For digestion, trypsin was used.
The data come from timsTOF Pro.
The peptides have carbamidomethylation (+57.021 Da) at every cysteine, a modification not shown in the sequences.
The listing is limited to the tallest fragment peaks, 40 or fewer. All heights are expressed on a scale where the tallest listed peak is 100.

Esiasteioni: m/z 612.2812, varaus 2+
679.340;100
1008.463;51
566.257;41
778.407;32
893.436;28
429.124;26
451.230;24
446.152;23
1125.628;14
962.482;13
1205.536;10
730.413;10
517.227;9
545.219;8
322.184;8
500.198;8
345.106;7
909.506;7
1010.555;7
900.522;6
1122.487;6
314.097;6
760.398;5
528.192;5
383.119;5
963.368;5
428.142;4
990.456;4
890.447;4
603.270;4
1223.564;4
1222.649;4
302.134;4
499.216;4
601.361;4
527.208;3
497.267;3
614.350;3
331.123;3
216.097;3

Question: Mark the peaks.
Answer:
y2 +FR: 322.184
y3 +E: 451.230
y4 +D: 566.257
y5 +L: 679.340
y6 +V: 778.407
y7 +D: 893.436
y8 +D: 1008.463
b2 +TN: 216.097
b3 +D: 331.123
b4 +D: 446.152
b5 +V: 545.219
y6-H2O: 760.398
y8-H2O: 990.456
b3-NH3: 314.097
b4-H2O: 428.142
b4-NH3: 429.124
b5-H2O: 527.208
b5-NH3: 528.192
a5: 517.227
prec-H2O++: 603.270
int(NDD): 345.106

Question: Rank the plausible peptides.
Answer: TNDDVLDEFR - 99%

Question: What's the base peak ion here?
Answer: It is y5 at m/z 679.340: the last 5 residues (LDEFR), charge 1+.